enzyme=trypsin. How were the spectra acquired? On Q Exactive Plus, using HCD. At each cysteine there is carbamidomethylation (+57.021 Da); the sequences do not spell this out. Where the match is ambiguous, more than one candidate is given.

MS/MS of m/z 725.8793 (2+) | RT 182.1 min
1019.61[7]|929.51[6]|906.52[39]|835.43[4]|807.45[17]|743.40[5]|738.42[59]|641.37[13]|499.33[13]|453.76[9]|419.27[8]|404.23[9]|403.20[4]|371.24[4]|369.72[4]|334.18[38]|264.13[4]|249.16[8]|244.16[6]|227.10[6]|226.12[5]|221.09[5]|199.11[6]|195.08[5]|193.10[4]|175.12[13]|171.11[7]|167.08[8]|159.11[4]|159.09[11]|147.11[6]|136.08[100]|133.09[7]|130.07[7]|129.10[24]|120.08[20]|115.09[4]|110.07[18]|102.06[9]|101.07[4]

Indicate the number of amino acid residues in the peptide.
12 residues long.

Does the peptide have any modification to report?
Yes. Modification(s): phosphorylation on S6.

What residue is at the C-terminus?
That is arginine (R).

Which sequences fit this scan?
1. LGYLVS[Phospho]PPQQIR - 99%

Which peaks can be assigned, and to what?
* 101.07 = Imm-Q
* 136.08 = Imm-Y
* 171.11 = b2
* 175.12 = y1
* 193.10 = internal-GY-CO
* 221.09 = internal-GY
* 226.12 = internal-PQ
* 334.18 = b3
* 369.72 = y6 2+
* 404.23 = y7-H3PO4 2+
* 453.76 = y8-H3PO4 2+
* 641.37 = y5
* 738.42 = y6
* 807.45 = y7-H3PO4
* 906.52 = y8-H3PO4
* 1019.61 = y9-H3PO4